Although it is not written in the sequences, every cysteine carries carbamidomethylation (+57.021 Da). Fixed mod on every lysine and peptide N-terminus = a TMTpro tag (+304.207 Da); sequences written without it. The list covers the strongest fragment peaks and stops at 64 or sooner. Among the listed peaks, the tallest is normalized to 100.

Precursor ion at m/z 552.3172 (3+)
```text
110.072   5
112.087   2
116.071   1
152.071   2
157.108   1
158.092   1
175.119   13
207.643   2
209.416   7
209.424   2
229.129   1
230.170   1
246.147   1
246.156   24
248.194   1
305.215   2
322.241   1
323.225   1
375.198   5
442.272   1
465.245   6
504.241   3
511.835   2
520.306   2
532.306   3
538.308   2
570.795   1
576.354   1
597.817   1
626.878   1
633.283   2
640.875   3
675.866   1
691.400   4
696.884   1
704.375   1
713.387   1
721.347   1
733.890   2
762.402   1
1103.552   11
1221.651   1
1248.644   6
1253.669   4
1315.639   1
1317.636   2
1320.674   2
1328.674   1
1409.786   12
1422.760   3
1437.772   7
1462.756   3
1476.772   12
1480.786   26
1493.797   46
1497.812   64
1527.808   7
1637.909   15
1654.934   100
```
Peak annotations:
175.12,y1+
246.16,y2+
375.20,y3+
504.24,y4+
633.28,y5+
597.82,y7++
511.84,b3++
576.35,b4++
640.88,b5++
1409.79,b6+
157.11,y1-H2O+
158.09,y1-NH3+
229.13,y2-NH3+
696.88,b6-NH3++
1654.93,prec+
112.09,immonium R-NH3
305.22,whole tag
Candidates, best first:
1. RKEEEEAR	near certain, 98%
Calculated mass: 1653.9295 Da
Intensity explained: 40%
Cleavages seen: 6 of 7
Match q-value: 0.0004

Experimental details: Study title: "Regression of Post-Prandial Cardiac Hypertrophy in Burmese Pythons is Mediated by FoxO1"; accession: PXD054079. organism=Python bivittatus. The sample: material: heart ventricle tissue; mixed: pooled feeding timepoints (TMT multiplex). Proteins were subjected to digestion with trypsin. Spectrometer: Q Exactive HF-X. Fragment peaks have been charge-reduced to 1+ wherever their charge could be determined.